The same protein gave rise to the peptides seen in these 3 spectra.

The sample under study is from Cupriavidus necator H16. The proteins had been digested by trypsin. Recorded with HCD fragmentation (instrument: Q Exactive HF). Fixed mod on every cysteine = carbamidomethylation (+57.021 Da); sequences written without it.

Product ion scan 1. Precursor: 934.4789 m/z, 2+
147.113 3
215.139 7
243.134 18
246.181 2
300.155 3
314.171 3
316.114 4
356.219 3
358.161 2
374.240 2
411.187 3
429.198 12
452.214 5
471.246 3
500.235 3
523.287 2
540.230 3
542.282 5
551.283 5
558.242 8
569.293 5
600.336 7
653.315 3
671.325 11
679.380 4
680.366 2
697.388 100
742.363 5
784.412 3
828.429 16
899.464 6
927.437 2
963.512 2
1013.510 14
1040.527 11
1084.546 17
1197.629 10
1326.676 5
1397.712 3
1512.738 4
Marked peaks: y1 +K 147.11; y2 +V 246.18; y3 +Q 374.24; y5 +PE 600.34; y6 +P 697.39; y7 +M 828.43; y8 +A 899.46; y9 +N 1013.51; y10 +A 1084.55; y11 +L 1197.63; y12 +E 1326.68; y13 +A 1397.71; y14 +D 1512.74; b2 +IE 243.13; b3 +I 356.22; b4 +D 471.25; b5 +A 542.28; b6 +E 671.33; b7 +L 784.41; b10 +ANA 1040.53; y6-H2O 679.38; y6-NH3 680.37; b6-H2O 653.32; a2 215.14; int IDA 300.16; int AEL 314.17; int DAE 316.11; int EID 358.16; int EIDA 429.20; int PPEQ 452.21; int PPEQV 551.28
Sequence: IEIDAELANAMPPEQVK - 0.99

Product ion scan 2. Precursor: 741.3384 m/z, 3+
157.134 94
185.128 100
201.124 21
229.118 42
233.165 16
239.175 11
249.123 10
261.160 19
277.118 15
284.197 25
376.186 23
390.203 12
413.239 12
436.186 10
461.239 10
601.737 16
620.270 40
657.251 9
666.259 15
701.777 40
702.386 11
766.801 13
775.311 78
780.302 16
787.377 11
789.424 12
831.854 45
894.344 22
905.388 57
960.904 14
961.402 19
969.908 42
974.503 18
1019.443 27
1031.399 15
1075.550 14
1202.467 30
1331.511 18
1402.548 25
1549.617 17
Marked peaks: y3 +CEK 436.19; y5 +PS 620.27; y6 +C 780.30; y7 +N 894.34; y8 +H 1031.40; y10 +GN 1202.47; y10^2+ 601.74; y11 +E 1331.51; y11^2+ 666.26; y12 +A 1402.55; y12^2+ 701.78; y13 +F 1549.62; y13^2+ 775.31; y14^2+ +L 831.85; y15^2+ +F 905.39; y16^2+ +E 969.91; y17^2+ +V 1019.44; b2 +AL 185.13; b3 +V 284.20; b4 +E 413.24; y11-H2O^2+ 657.25; y13-NH3^2+ 766.80; y16-H2O^2+ 960.90; y16-NH3^2+ 961.40; a2 157.13; int VE-CO 201.12; int VE 229.12; int FL-CO 233.17; int EF-CO 249.12; int FL 261.16; int EF 277.12; int VEF 376.19; int EFL 390.20; int LFAE 461.24
Sequence: ALVEFLFAEGNHNCPSCEK - 0.99

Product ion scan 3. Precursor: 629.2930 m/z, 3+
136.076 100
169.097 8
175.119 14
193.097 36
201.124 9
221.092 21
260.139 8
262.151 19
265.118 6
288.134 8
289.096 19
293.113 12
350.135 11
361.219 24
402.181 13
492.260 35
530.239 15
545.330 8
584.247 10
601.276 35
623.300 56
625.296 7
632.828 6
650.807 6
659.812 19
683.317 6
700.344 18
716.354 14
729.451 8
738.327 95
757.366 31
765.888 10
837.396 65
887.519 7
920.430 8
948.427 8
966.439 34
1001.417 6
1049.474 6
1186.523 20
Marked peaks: y1 +R 175.12; y2 +S 262.15; y3 +V 361.22; y4 +M 492.26; y5 +M 623.30; y6 +D 738.33; y7 +V 837.40; y8 +E 966.44; y10 +GY 1186.52; b2 +CQ 289.10; b3 +L 402.18; b4 +Q 530.24; b5 +A 601.28; b6 +V 700.34; b7 +G 757.37; b8 +Y 920.43; b9 +E 1049.47; y8-H2O 948.43; b5-NH3 584.25; b6-NH3 683.32; int GY-CO 193.10; int GY 221.09; int YE-CO 265.12; int YE 293.11; int GYE 350.14; Imm-Y 136.08
Sequence: CQLQAVGYEVDMMVSR - 0.99

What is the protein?
NAD-reducing hydrogenase HoxS subunit gamma (hoxU, P22318).

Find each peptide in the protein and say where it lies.
ALVEFLFAEGNHNCPSCEK (84-102), CQLQAVGYEVDMMVSR (106-121), IEIDAELANAMPPEQVK (176-192).

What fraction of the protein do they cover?
Of the 234 residues in the protein, the peptides cover 52, or 22%.